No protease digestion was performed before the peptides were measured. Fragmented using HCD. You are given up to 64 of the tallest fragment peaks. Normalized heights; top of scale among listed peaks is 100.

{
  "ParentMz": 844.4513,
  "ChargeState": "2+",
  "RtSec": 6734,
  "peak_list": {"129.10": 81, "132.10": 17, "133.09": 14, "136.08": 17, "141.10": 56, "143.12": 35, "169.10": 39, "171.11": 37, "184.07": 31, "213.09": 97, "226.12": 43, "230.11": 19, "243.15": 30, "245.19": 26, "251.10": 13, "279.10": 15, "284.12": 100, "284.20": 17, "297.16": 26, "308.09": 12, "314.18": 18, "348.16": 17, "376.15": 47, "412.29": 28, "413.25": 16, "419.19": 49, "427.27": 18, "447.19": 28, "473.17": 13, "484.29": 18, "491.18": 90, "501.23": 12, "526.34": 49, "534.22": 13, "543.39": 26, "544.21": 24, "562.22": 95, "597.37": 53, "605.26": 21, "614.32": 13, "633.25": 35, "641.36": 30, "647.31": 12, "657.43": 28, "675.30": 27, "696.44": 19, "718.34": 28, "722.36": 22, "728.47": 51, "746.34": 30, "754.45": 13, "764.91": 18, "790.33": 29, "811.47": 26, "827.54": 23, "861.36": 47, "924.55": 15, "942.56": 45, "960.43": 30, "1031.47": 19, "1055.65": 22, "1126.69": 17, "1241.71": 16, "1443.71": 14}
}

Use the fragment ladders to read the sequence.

Neutral precursor mass: 1686.888 Da, from m/z 844.4513 at charge 2+.

The y series is read from the C-terminus and starts from water plus a proton (19.018):
y1 132.10: +113.08 = L/I
y2 245.19: +113.09 = L/I
y ion 543.39: +298.20 = an unread stretch
y ion 657.43: +114.04 = N
y ion 728.47: +71.04 = A
y ion 827.54: +99.07 = V
y ion 942.56: +115.02 = D
y ion 1055.65: +113.09 = L/I
y ion 1126.69: +71.04 = A
y ion 1241.71: +115.02 = D
End of the y ladder to MH+: 446.19 = an unread stretch

b series, read from the N-terminus, beginning at a proton (1.007):
b2 169.10: +168.09 = possibly A + P
b3 284.12: +115.02 = D
b4 447.19: +163.07 = Y
b5 562.22: +115.03 = D
b6 633.25: +71.03 = A
b7 746.34: +113.09 = L/I
b8 861.36: +115.02 = D
b9 960.43: +99.07 = V
b10 1031.47: +71.04 = A
b ion 1443.71: +412.24 = an unread stretch
Remaining mass between the last b ion and MH+ - H2O: 226.17 = a mass that would fit L/I + L/I

From these steps alone: (168.09 Da)DYDALDVAN(298.20 Da)LL. Mass does not tell L from I, so L stands for either.

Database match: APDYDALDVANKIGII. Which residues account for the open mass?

168.09 Da is AP, whose residues add up to 168.090.
298.20 Da is KIG, whose residues add up to 298.200.
The whole peptide comes to 1686.883 Da, against 1686.888 measured.

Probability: 99%
Peaks accounted for:
- b3, 284.12
- int(PD), 213.09
- b5, 562.22
- int(PDYD), 491.18
- a2, 141.10
- y7, 728.47
- a4, 419.19
- int(PDY), 376.15
- b8, 861.36
- y9, 942.56
- b2, 169.10
- int(VA), 171.11
- int(VA-CO), 143.12
- b6, 633.25
- b9, 960.43
- b7, 746.34
- int(NK), 243.15
- b4, 447.19
- a7, 718.34
- int(KIGI), 412.29
- y6, 657.43
- int(PDYDAL), 675.30
- y2, 245.19
- y5, 543.39
- b5-H2O, 544.21
- y8, 827.54
- y10, 1055.65
- b14 2+, 722.36
- a6, 605.26
- b10, 1031.47
- int(ANK), 314.18
- int(ANKI), 427.27
- y11, 1126.69
- imm(Y), 136.08
- y3-H2O, 284.20
- y1, 132.10
- int(VANK), 413.25
- y12, 1241.71
- int(DY), 279.10
- y9-H2O, 924.55
- b14, 1443.71
- int(DY-CO), 251.10
- a5, 534.22